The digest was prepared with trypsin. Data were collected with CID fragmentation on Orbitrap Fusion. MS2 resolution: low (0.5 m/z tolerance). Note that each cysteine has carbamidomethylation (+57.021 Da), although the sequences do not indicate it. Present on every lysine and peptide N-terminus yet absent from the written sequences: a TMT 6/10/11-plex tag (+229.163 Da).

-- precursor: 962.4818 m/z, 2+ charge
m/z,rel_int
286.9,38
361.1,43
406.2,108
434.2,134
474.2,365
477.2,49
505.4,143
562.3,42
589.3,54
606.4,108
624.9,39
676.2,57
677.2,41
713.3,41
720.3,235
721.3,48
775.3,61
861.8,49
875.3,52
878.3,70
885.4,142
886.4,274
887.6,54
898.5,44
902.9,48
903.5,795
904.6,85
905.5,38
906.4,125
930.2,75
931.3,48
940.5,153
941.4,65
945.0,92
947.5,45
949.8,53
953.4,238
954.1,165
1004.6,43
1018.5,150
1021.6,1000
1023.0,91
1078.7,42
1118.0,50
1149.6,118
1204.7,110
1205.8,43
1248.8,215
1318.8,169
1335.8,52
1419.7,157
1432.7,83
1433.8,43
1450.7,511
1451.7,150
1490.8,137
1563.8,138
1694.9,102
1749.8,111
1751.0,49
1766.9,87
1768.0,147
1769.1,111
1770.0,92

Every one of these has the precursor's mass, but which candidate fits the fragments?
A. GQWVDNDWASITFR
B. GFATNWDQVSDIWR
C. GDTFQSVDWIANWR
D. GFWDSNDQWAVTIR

Option B, GFATNWDQVSDIWR. Match counts for b and y ions: 2 for A, 24 for B, 4 for C and 4 for D.

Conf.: 0.99
Labelled peaks: {"y2": 361.1, "a2": 406.2, "b2": 434.2, "y3": 474.2, "a3": 477.2, "b3": 505.4, "y4": 589.3, "b4": 606.4, "y5": 676.2, "b5": 720.3, "b5+i": 721.3, "y6": 775.3, "a6": 878.3, "y7-H2O": 885.4, "y7-NH3": 886.4, "y7": 903.5, "y7+i": 904.6, "b6": 906.4, "parent-H2O^2": 953.4, "b7-NH3": 1004.6, "y8": 1018.5, "b7": 1021.6, "b8": 1149.6, "y9": 1204.7, "y9+i": 1205.8, "b9": 1248.8, "y10": 1318.8, "b10": 1335.8, "y11": 1419.7, "b11-H2O": 1432.7, "b11": 1450.7, "b11+i": 1451.7, "y12": 1490.8, "b12": 1563.8, "b13": 1749.8, "b13+i": 1751.0}